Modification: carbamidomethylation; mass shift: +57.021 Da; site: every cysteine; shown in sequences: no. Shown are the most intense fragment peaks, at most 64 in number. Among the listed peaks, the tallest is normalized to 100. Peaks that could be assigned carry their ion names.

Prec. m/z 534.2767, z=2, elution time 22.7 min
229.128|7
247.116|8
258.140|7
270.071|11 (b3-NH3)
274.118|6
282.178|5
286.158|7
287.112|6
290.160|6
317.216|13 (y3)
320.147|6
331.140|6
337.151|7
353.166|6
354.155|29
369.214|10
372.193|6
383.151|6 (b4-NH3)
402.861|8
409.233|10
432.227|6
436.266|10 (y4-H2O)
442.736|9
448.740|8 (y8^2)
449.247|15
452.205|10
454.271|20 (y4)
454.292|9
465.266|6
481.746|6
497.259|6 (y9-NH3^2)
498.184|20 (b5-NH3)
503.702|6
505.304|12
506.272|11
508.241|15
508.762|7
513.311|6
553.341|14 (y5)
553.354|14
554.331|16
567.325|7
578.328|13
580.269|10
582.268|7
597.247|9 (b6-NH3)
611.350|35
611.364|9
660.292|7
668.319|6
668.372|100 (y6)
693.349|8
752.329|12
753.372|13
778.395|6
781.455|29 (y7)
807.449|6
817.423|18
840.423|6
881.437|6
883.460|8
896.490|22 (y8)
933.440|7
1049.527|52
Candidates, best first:
1. GNDIDVHLGK 99%
Mods: none | Elemental formula: C45H74N14O16 | Mass error: -1.8 ppm | Intensity explained: 34% | Taxon: Caulobacter vibrioides | Measured neutral mass: 1066.539 Da | Residues whose order the peaks leave open: G1-N2, L8-K10

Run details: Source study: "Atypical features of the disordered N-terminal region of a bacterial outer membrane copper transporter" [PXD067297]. In terms of species, the sample is from Caulobacter vibrioides NA1000. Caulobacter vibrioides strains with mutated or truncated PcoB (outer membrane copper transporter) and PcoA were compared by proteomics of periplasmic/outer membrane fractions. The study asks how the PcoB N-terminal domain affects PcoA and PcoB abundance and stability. Proteolytic enzyme: trypsin. The peptides were measured on timsTOF Pro.